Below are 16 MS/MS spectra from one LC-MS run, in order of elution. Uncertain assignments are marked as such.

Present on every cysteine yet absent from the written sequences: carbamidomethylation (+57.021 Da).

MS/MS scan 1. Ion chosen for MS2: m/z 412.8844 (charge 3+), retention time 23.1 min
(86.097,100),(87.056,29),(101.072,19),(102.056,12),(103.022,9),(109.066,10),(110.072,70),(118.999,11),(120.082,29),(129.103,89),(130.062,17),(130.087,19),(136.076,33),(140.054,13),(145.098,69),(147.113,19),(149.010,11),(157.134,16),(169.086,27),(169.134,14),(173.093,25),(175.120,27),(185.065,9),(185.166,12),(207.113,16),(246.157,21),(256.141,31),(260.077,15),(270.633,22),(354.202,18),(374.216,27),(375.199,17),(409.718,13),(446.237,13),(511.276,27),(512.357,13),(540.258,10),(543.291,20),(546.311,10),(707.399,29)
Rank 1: unidentified
Neutral mass: 1235.631 Da

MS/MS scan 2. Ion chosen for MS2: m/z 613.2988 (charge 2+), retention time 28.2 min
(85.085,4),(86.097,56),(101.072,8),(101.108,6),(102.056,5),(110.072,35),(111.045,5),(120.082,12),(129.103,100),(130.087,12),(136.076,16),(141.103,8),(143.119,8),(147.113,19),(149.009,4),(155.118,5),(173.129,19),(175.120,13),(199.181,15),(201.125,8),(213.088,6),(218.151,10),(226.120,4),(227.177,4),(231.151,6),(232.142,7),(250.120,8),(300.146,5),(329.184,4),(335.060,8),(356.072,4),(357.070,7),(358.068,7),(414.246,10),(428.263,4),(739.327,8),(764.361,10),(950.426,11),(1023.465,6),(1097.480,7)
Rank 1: KFADAEW[Dioxidation]QAK [0.85]
PTMs: dioxidation on W7; Calculated monoisotopic mass: 1224.5775 Da; Neutral mass: 1224.583 Da
Fragment assignments:
(85.085,4) none,(86.097,56) none,(101.072,8) immonium Q,(101.108,6) a1,(102.056,5) immonium E,(110.072,35) none,(111.045,5) none,(120.082,12) immonium F,(129.103,100) y1-H2O,(130.087,12) y1-NH3,(136.076,16) none,(141.103,8) none,(143.119,8) none,(147.113,19) y1,(149.009,4) none,(155.118,5) none,(173.129,19) none,(175.120,13) none,(199.181,15) none,(201.125,8) y2-NH3,(213.088,6) none,(218.151,10) y2,(226.120,4) none,(227.177,4) none,(231.151,6) none,(232.142,7) none,(250.120,8) none,(300.146,5) none,(329.184,4) y3-NH3,(335.060,8) none,(356.072,4) none,(357.070,7) none,(358.068,7) none,(414.246,10) none,(428.263,4) none,(739.327,8) none,(764.361,10) y6,(950.426,11) y8,(1023.465,6) none,(1097.480,7) none

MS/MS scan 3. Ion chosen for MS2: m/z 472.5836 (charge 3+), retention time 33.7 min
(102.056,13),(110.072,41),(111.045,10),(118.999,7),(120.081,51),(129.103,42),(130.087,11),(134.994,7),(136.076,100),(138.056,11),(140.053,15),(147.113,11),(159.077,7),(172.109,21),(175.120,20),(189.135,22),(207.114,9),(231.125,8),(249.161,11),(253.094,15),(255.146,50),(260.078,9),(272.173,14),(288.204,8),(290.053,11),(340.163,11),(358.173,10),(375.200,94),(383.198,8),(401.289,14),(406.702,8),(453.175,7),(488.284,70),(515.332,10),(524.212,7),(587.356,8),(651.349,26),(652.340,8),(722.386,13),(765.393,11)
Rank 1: IKHDAEAYLGER[Methyl] [0.25]; else IKHDAEAYLGE[Methyl]R [0.15]
Same sequence; the site is what is uncertain.
Neutral mass: 1414.729 Da
Fragment assignments, taking the likeliest candidate:
(102.056,13) immonium E,(110.072,41) immonium H,(111.045,10) none,(118.999,7) none,(120.081,51) none,(129.103,42) none,(130.087,11) none,(134.994,7) none,(136.076,100) immonium Y,(138.056,11) none,(140.053,15) none,(147.113,11) none,(159.077,7) none,(172.109,21) y1-NH3,(175.120,20) none,(189.135,22) y1,(207.114,9) none,(231.125,8) none,(249.161,11) none,(253.094,15) int HD,(255.146,50) none,(260.078,9) none,(272.173,14) none,(288.204,8) none,(290.053,11) none,(340.163,11) none,(358.173,10) y3-NH3,(375.200,94) y3,(383.198,8) b7++,(401.289,14) none,(406.702,8) none,(453.175,7) int HDAE,(488.284,70) y4,(515.332,10) none,(524.212,7) none,(587.356,8) none,(651.349,26) y5,(652.340,8) none,(722.386,13) y6,(765.393,11) b7

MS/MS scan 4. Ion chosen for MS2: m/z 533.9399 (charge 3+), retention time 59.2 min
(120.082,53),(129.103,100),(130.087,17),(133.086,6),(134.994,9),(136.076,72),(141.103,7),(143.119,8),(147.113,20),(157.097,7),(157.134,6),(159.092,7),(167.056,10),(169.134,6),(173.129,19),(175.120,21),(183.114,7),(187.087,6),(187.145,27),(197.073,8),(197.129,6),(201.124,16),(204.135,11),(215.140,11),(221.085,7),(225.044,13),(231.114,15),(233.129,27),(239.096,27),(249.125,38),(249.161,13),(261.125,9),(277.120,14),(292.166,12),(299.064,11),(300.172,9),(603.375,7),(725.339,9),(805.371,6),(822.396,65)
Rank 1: none found
Neutral mass: 1598.798 Da

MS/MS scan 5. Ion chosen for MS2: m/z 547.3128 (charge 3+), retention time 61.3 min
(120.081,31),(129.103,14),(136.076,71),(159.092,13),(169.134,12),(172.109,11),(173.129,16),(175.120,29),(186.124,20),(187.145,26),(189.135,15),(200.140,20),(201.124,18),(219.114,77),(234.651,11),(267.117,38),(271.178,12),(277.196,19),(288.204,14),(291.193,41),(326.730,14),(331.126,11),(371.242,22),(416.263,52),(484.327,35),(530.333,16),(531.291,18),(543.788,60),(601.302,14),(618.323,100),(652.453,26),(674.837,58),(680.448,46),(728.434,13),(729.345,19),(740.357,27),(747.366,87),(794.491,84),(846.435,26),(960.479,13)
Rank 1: TLRLPVNVESDQVR[Methyl] [0.90]
PTMs: methylation on R14; Calculated monoisotopic mass: 1638.9053 Da; Neutral mass: 1638.917 Da
Fragment assignments:
(120.081,31) none,(129.103,14) none,(136.076,71) none,(159.092,13) none,(169.134,12) none,(172.109,11) y1-NH3,(173.129,16) none,(175.120,29) none,(186.124,20) b3++,(187.145,26) a2,(189.135,15) y1,(200.140,20) none,(201.124,18) none,(219.114,77) none,(234.651,11) none,(267.117,38) none,(271.178,12) y2-NH3,(277.196,19) none,(288.204,14) y2,(291.193,41) b5++,(326.730,14) none,(331.126,11) int SDQ,(371.242,22) b3,(416.263,52) y3,(484.327,35) b4,(530.333,16) none,(531.291,18) y4,(543.788,60) none,(601.302,14) y5-NH3,(618.323,100) y5,(652.453,26) a6,(674.837,58) none,(680.448,46) b6,(728.434,13) none,(729.345,19) none,(740.357,27) none,(747.366,87) y6,(794.491,84) b7,(846.435,26) y7,(960.479,13) y8

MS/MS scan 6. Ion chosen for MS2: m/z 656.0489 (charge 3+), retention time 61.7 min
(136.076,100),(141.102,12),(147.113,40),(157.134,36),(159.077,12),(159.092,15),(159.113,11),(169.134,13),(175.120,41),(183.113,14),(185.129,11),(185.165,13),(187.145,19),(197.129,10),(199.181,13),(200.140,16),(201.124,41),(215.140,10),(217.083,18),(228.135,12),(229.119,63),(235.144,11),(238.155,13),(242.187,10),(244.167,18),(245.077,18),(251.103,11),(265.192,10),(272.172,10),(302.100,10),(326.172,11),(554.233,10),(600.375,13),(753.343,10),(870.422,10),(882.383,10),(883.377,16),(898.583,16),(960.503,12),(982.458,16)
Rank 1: [Formyl]-VKVGDEVDVVGIKPDIKK [0.35]
Neutral mass: 1965.125 Da
Fragment assignments:
(136.076,100) none,(141.102,12) none,(147.113,40) y1,(157.134,36) none,(159.077,12) none,(159.092,15) none,(159.113,11) none,(169.134,13) none,(175.120,41) none,(183.113,14) none,(185.129,11) none,(185.165,13) none,(187.145,19) none,(197.129,10) none,(199.181,13) none,(200.140,16) none,(201.124,41) none,(215.140,10) none,(217.083,18) none,(228.135,12) none,(229.119,63) none,(235.144,11) none,(238.155,13) b2-H2O,(242.187,10) none,(244.167,18) none,(245.077,18) none,(251.103,11) none,(265.192,10) none,(272.172,10) none,(302.100,10) none,(326.172,11) none,(554.233,10) none,(600.375,13) y5,(753.343,10) none,(870.422,10) b8,(882.383,10) none,(883.377,16) none,(898.583,16) y8,(960.503,12) none,(982.458,16) none

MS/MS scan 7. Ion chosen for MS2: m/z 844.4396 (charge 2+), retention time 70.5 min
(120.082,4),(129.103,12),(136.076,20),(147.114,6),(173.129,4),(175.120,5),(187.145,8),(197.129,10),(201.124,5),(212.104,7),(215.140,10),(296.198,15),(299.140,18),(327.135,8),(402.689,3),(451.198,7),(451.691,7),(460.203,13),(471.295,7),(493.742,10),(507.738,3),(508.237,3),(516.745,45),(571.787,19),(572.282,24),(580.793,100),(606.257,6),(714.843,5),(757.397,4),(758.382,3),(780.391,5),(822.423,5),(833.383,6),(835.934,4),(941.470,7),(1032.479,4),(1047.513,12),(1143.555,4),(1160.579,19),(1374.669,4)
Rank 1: no reliable match
Neutral mass: 1686.865 Da

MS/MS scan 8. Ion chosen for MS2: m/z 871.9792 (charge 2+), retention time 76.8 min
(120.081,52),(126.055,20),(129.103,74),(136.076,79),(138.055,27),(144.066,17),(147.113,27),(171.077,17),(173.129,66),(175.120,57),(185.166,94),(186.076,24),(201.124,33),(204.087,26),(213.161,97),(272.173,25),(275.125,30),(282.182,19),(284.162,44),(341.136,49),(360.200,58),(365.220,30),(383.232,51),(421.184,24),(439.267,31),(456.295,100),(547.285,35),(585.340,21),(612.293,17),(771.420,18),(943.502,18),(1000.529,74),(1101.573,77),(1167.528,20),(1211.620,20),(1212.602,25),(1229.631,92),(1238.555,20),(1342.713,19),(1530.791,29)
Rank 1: VISTIQTGATWEPLGR[Methyl] [0.55]
Neutral mass: 1741.944 Da
Fragment assignments:
(120.081,52) none,(126.055,20) none,(129.103,74) none,(136.076,79) none,(138.055,27) none,(144.066,17) none,(147.113,27) none,(171.077,17) none,(173.129,66) int IS-CO,(175.120,57) none,(185.166,94) a2,(186.076,24) none,(201.124,33) int IS,(204.087,26) none,(213.161,97) b2,(272.173,25) none,(275.125,30) none,(282.182,19) b3-H2O,(284.162,44) none,(341.136,49) none,(360.200,58) none,(365.220,30) none,(383.232,51) b4-H2O,(421.184,24) none,(439.267,31) y4-NH3,(456.295,100) y4,(547.285,35) none,(585.340,21) y5,(612.293,17) none,(771.420,18) y6,(943.502,18) y8,(1000.529,74) y9,(1101.573,77) y10,(1167.528,20) none,(1211.620,20) y11-H2O,(1212.602,25) y11-NH3,(1229.631,92) y11,(1238.555,20) none,(1342.713,19) y12,(1530.791,29) y14

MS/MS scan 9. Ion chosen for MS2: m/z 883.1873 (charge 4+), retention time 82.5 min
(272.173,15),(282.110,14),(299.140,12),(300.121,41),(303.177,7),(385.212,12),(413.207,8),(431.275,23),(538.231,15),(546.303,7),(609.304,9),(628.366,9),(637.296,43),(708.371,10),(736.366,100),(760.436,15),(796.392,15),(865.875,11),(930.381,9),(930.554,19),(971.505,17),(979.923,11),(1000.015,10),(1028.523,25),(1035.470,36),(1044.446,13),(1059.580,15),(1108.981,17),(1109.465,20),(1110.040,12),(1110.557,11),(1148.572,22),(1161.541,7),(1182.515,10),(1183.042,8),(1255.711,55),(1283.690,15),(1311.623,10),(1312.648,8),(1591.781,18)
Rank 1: HGEDVVVPSDIYYGGPS[Formyl]GTTSQPVEGLTLDKQR [0.30]; else HGEDVVVPSDIYYGGPSGTTS[Formyl]QPVEGLTLDKQR [0.30]; else HGEDVVVPSDIYYGGPSGT[Formyl]TSQPVEGLTLDKQR [0.15]; else HGEDVVVPSDIYYGGPSGTT[Formyl]SQPVEGLTLDKQR [0.15]
Same sequence; the site is what is uncertain.
Source protein: Hydrazine synthase subunit alpha (kuste2861, Q1Q0T2); Neutral mass: 3528.720 Da
Fragment assignments, taking the likeliest candidate:
(272.173,15) none,(282.110,14) int PSD-H2O,(299.140,12) none,(300.121,41) int PSD,(303.177,7) y2,(385.212,12) none,(413.207,8) int PSDI,(431.275,23) y3,(538.231,15) b5,(546.303,7) y4,(609.304,9) a6,(628.366,9) y11++,(637.296,43) b6,(708.371,10) a7,(736.366,100) b7,(760.436,15) y6,(796.392,15) none,(865.875,11) none,(930.381,9) none,(930.554,19) y8,(971.505,17) y18++,(979.923,11) b19++,(1000.015,10) y19++,(1028.523,25) y20++,(1035.470,36) b10,(1044.446,13) none,(1059.580,15) y9,(1108.981,17) none,(1109.465,20) none,(1110.040,12) y21++,(1110.557,11) none,(1148.572,22) b11,(1161.541,7) none,(1182.515,10) none,(1183.042,8) none,(1255.711,55) y11,(1283.690,15) none,(1311.623,10) b12,(1312.648,8) none,(1591.781,18) none

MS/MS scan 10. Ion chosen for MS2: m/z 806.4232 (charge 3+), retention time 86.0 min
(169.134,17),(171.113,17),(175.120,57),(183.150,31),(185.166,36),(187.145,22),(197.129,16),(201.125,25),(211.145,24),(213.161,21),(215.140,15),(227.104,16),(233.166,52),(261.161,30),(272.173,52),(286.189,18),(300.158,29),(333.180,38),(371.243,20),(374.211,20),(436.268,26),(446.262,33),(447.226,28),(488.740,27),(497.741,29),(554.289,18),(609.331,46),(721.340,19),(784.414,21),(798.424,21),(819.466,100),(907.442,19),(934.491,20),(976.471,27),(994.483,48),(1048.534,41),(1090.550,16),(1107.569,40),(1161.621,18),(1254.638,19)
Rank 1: KGIHPEGGMSIFLNDPIYLGEK at M+2 [0.99]
PTMs: none; Calculated monoisotopic mass: 2414.2304 Da; Neutral mass: 2416.248 Da (M+2 peak)
Fragment assignments:
(169.134,17) none,(171.113,17) int GI,(175.120,57) none,(183.150,31) int PI-CO,(185.166,36) none,(187.145,22) none,(197.129,16) none,(201.125,25) int SI,(211.145,24) int PI,(213.161,21) none,(215.140,15) none,(227.104,16) int PE,(233.166,52) int IF-CO,(261.161,30) int IF,(272.173,52) none,(286.189,18) none,(300.158,29) int LGE,(333.180,38) y3,(371.243,20) none,(374.211,20) int PIY,(436.268,26) b4,(446.262,33) y4,(447.226,28) none,(488.740,27) b10-H2O++,(497.741,29) b10++,(554.289,18) b11++,(609.331,46) y5,(721.340,19) none,(784.414,21) none,(798.424,21) none,(819.466,100) y7,(907.442,19) b9,(934.491,20) y8,(976.471,27) b10-H2O,(994.483,48) b10,(1048.534,41) y9,(1090.550,16) b11-NH3,(1107.569,40) b11,(1161.621,18) y10,(1254.638,19) b12

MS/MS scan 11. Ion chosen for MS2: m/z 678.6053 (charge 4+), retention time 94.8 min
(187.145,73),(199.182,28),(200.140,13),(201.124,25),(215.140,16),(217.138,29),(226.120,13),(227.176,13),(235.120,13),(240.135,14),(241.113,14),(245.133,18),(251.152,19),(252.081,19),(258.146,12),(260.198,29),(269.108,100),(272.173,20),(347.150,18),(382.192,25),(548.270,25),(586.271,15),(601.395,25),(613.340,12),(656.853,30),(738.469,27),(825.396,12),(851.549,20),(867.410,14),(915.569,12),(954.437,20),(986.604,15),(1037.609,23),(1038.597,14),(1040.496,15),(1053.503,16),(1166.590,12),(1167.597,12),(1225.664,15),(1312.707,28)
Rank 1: MHLDKETGQMIISGMGELHLEVIK at M+2 [0.90]
PTMs: none; Calculated monoisotopic mass: 2708.3700 Da; Source protein: Elongation factor G (fusA, Q1Q141); Neutral mass: 2710.392 Da (M+2 peak)
Fragment assignments:
(187.145,73) none,(199.182,28) int II-CO,(200.140,13) none,(201.124,25) int IS,(215.140,16) none,(217.138,29) int MI-CO,(226.120,13) none,(227.176,13) int II,(235.120,13) none,(240.135,14) int KE-H2O,(241.113,14) a2,(245.133,18) int MI,(251.152,19) int HL,(252.081,19) none,(258.146,12) int KE,(260.198,29) y2,(269.108,100) b2,(272.173,20) none,(347.150,18) none,(382.192,25) b3,(548.270,25) none,(586.271,15) b10++,(601.395,25) y5,(613.340,12) y11++,(656.853,30) y12++,(738.469,27) y6,(825.396,12) none,(851.549,20) y7,(867.410,14) none,(915.569,12) none,(954.437,20) none,(986.604,15) none,(1037.609,23) y9,(1038.597,14) none,(1040.496,15) b9,(1053.503,16) none,(1166.590,12) none,(1167.597,12) none,(1225.664,15) y11,(1312.707,28) y12

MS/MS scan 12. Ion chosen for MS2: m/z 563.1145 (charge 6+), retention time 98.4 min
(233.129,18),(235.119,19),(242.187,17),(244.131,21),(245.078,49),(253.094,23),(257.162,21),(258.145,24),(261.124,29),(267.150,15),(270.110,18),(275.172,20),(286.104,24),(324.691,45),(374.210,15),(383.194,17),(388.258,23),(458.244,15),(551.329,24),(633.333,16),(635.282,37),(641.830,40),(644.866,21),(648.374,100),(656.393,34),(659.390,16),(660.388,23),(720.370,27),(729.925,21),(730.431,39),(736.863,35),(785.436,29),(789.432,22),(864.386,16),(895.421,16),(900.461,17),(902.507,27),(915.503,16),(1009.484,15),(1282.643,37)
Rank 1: AMSTDEFFDKLEAEVLKHPAVN[Deamidated]DHPYLQK [0.85]
PTMs: deamidation on N22; Calculated monoisotopic mass: 3372.6336 Da; Source protein: Putative PQQ biosynthesis protein C (pqqC, Q1PYI1); Neutral mass: 3372.643 Da
Fragment assignments:
(233.129,18) none,(235.119,19) none,(242.187,17) none,(244.131,21) none,(245.078,49) none,(253.094,23) none,(257.162,21) y2-H2O,(258.145,24) y2-NH3,(261.124,29) none,(267.150,15) none,(270.110,18) none,(275.172,20) y2,(286.104,24) none,(324.691,45) y5++,(374.210,15) int PYL,(383.194,17) int PAVN[Deamidated],(388.258,23) y3,(458.244,15) none,(551.329,24) y4,(633.333,16) none,(635.282,37) int PAVN[Deamidated]DH,(641.830,40) y11++,(644.866,21) none,(648.374,100) y5,(656.393,34) none,(659.390,16) none,(660.388,23) none,(720.370,27) none,(729.925,21) none,(730.431,39) none,(736.863,35) none,(785.436,29) y6,(789.432,22) none,(864.386,16) none,(895.421,16) none,(900.461,17) y7,(902.507,27) none,(915.503,16) none,(1009.484,15) none,(1282.643,37) y11

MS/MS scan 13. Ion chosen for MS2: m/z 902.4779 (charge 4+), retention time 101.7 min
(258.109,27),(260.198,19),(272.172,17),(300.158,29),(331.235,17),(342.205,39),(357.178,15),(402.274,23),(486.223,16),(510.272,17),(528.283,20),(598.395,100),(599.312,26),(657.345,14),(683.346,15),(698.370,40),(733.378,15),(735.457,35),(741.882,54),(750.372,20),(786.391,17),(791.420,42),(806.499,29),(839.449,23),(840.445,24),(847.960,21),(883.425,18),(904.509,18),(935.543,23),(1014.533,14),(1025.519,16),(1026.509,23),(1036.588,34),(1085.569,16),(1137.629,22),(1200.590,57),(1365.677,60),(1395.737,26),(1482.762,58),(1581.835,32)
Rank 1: AALGSGAATNSLADIEGAEVLIVSGSNTTEAHPVAALK at M+1 [0.99]
PTMs: none; Calculated monoisotopic mass: 3604.8584 Da; Neutral mass: 3605.882 Da (M+1 peak)
Fragment assignments:
(258.109,27) int EGA,(260.198,19) y2,(272.172,17) none,(300.158,29) int LAD,(331.235,17) y3,(342.205,39) int EVL,(357.178,15) int GAEV,(402.274,23) y4,(486.223,16) none,(510.272,17) b7-H2O,(528.283,20) b7,(598.395,100) y6,(599.312,26) b8,(657.345,14) none,(683.346,15) none,(698.370,40) y14++,(733.378,15) y15-NH3++,(735.457,35) y7,(741.882,54) y15++,(750.372,20) none,(786.391,17) none,(791.420,42) y16++,(806.499,29) y8,(839.449,23) y17-NH3++,(840.445,24) none,(847.960,21) y17++,(883.425,18) b11-H2O,(904.509,18) y18++,(935.543,23) y9,(1014.533,14) b12,(1025.519,16) none,(1026.509,23) none,(1036.588,34) y10,(1085.569,16) b13,(1137.629,22) y11,(1200.590,57) b14,(1365.677,60) none,(1395.737,26) y14,(1482.762,58) y15,(1581.835,32) y16

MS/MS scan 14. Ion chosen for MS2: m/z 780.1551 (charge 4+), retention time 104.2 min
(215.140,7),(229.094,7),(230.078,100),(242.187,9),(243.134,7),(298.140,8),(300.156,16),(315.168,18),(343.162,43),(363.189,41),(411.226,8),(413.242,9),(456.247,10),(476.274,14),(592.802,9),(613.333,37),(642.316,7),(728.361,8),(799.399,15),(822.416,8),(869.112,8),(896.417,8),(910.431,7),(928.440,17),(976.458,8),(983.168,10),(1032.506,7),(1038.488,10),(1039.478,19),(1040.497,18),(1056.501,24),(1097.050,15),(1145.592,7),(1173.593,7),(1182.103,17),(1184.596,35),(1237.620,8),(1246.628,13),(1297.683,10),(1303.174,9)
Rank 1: AVNNILEGILKDDFNYIKQEADHISEK at M+1 [0.45]; else AVNN[Deamidated]ILEGILKDDFNYIKQEADHISEK [0.20]; else AVN[Deamidated]NILEGILKDDFNYIKQEADHISEK [0.20]
Neutral mass: 3116.591 Da (M+1 peak)
Fragment assignments, taking the likeliest candidate:
(215.140,7) int LE-CO,(229.094,7) int NN,(230.078,100) none,(242.187,9) int LK,(243.134,7) int LE,(298.140,8) none,(300.156,16) int LEG,(315.168,18) none,(343.162,43) none,(363.189,41) y3,(411.226,8) none,(413.242,9) int ILEG,(456.247,10) none,(476.274,14) y4,(592.802,9) y10++,(613.333,37) y5,(642.316,7) none,(728.361,8) y6,(799.399,15) y7,(822.416,8) none,(869.112,8) y22+++,(896.417,8) none,(910.431,7) y8-H2O,(928.440,17) y8,(976.458,8) y16++,(983.168,10) none,(1032.506,7) none,(1038.488,10) y9-H2O,(1039.478,19) y9-NH3,(1040.497,18) none,(1056.501,24) y9,(1097.050,15) y18++,(1145.592,7) none,(1173.593,7) y20-NH3++,(1182.103,17) y20++,(1184.596,35) y10,(1237.620,8) y21-H2O++,(1246.628,13) y21++,(1297.683,10) y11,(1303.174,9) y22++

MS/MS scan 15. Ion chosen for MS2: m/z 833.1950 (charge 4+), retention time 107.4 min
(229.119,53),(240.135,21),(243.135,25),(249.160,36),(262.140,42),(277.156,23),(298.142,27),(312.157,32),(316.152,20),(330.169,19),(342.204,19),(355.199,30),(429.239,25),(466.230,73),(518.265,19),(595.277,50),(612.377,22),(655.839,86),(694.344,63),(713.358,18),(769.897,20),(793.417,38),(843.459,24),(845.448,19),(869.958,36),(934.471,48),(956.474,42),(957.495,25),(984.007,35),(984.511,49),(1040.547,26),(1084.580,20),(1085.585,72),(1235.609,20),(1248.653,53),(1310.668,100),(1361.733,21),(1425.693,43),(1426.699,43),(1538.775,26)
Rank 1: AKELGLSSGLEYLVESIIDPEKYVVEGFDK at M+2 [0.99]
PTMs: none; Calculated monoisotopic mass: 3326.7174 Da; Source protein: Hypothetical (Diheme) protein (KsCSTR_07890, Q1PZE6); Neutral mass: 3328.751 Da (M+2 peak)
Fragment assignments:
(229.119,53) int VE,(240.135,21) none,(243.135,25) int EL,(249.160,36) int YL-CO,(262.140,42) y2,(277.156,23) int YL,(298.142,27) y5++,(312.157,32) b3-NH3,(316.152,20) int VES,(330.169,19) int ESI,(342.204,19) int LVE,(355.199,30) int PEK,(429.239,25) int LVES,(466.230,73) y4,(518.265,19) int PEKY,(595.277,50) y5,(612.377,22) b6,(655.839,86) y11++,(694.344,63) y6,(713.358,18) y12++,(769.897,20) y13++,(793.417,38) y7,(843.459,24) b9,(845.448,19) none,(869.958,36) y15++,(934.471,48) y16++,(956.474,42) y8,(957.495,25) none,(984.007,35) y17++,(984.511,49) y17++ isotope,(1040.547,26) y18++,(1084.580,20) y9,(1085.585,72) b11,(1235.609,20) none,(1248.653,53) b12,(1310.668,100) y11,(1361.733,21) b13,(1425.693,43) y12,(1426.699,43) y12 isotope,(1538.775,26) y13

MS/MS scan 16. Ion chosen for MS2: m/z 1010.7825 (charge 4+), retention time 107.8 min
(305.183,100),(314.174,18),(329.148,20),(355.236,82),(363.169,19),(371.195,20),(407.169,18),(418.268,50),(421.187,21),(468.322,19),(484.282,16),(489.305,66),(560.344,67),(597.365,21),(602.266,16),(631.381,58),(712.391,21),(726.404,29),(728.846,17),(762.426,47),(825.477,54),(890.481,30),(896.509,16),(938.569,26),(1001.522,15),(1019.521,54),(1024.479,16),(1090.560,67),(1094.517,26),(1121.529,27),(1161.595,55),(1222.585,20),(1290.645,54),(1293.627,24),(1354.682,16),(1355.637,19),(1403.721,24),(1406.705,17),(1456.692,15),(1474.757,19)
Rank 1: LLQLEEVIATPHLGASTEEAQYAVAIEAAEQMAAALTGK at M+2 [0.98]
PTMs: none; Calculated monoisotopic mass: 4037.0667 Da; Source protein: D-3-phosphoglycerate dehydrogenase (serA, Q1PZY1); Neutral mass: 4039.101 Da (M+2 peak)
Fragment assignments:
(305.183,100) y3,(314.174,18) int AIE,(329.148,20) int EAQ,(355.236,82) b3,(363.169,19) int AQY,(371.195,20) int QLE,(407.169,18) none,(418.268,50) y4,(421.187,21) none,(468.322,19) b4,(484.282,16) int LQLE,(489.305,66) y5,(560.344,67) y6,(597.365,21) b5,(602.266,16) none,(631.381,58) y7,(712.391,21) none,(726.404,29) b6,(728.846,17) none,(762.426,47) y8,(825.477,54) b7,(890.481,30) y9,(896.509,16) none,(938.569,26) b8,(1001.522,15) y10-H2O,(1019.521,54) y10,(1024.479,16) none,(1090.560,67) y11,(1094.517,26) none,(1121.529,27) none,(1161.595,55) y12,(1222.585,20) none,(1290.645,54) y13,(1293.627,24) none,(1354.682,16) none,(1355.637,19) none,(1403.721,24) y14,(1406.705,17) none,(1456.692,15) none,(1474.757,19) y15

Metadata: The study's record names Candidatus Kuenenia stuttgartensis and Candidatus Brocadia sapporoensis. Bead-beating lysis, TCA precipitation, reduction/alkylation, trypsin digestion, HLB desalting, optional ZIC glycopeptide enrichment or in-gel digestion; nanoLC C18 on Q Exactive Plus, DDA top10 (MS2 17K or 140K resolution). Sample conditions: material: enrichment culture biomass. Cleaved with trypsin. Precursor fragmentation: HCD.